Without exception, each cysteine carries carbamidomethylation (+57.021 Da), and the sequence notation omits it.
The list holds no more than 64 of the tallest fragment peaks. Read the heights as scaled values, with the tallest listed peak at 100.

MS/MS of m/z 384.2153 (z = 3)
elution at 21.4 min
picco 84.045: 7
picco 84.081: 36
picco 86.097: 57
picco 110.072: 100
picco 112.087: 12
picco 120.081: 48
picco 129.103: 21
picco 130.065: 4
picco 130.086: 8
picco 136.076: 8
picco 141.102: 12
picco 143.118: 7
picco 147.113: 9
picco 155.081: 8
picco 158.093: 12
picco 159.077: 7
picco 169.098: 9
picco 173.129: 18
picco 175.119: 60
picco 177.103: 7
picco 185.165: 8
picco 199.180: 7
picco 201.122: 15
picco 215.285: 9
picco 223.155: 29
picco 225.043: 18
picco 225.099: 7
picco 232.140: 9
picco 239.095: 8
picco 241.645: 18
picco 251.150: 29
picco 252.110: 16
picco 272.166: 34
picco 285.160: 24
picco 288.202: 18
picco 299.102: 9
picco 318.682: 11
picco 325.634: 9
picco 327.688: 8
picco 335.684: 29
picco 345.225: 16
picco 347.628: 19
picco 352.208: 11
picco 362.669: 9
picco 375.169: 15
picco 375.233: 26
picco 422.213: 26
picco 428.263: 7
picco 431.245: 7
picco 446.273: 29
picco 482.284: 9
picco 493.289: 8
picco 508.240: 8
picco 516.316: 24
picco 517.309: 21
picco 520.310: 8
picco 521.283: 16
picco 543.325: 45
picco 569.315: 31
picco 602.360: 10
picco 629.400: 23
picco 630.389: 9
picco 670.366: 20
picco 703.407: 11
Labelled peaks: imm. L/I (86.097), imm. H (110.072), imm. R-NH3 (112.087), y1-NH3 (158.093), y1 (175.119), b2 (252.110), y5++ (272.166), y3 (375.233), b4 (422.213), y4-H2O (428.263), y4 (446.273), a5 (493.289), b5 (521.283), y5 (543.325)
Interpretation: HNLGVSPATVR (prob. 99%)
Chemical formula: C49H83N17O15
Calculated monoisotopic mass: 1149.6255 Da
Precursor mass error: -1.2 ppm
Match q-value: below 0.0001
From protein: Heat-inducible transcription repressor HrcA (hrcA, Q0RP78)
Organism: Frankia alni
Precursor neutral mass: 1149.624 Da

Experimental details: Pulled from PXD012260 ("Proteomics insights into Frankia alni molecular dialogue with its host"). The analysed material came from Frankia alni ACN14a. Recorded for this sample: strain: ACN14a. Proteins were digested with trypsin. Measurements were performed with Q Exactive as the instrument.